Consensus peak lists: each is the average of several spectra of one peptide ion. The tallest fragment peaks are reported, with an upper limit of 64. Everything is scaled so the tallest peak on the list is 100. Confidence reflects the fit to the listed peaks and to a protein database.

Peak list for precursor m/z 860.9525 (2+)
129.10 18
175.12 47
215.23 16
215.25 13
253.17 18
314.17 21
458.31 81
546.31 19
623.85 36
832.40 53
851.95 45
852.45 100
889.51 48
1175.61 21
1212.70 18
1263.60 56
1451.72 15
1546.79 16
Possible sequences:
- IRFEGNDTSKDAVLR (confidence 90%)
Elemental formula: C73H121N23O25; Explained intensity: 81%; Cleavages seen: 5 of 14; Source protein: Outer membrane protein assembly factor BamA (bamA, P0A940); Position in protein: 352-366
Marked peaks:
129.10 18 ?
175.12 47 y1
215.23 16 ?
215.25 13 ?
253.17 18 b2-NH3
314.17 21 ?
458.31 81 y4
546.31 19 b4
623.85 36 ?
832.40 53 b7
851.95 45 p-H2O^2
852.45 100 p-NH3^2
889.51 48 y8
1175.61 21 y11
1212.70 18 ?
1263.60 56 b11
1451.72 15 y13
1546.79 16 b14

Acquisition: In terms of species, the sample is from Escherichia coli. The fragments were produced by HCD.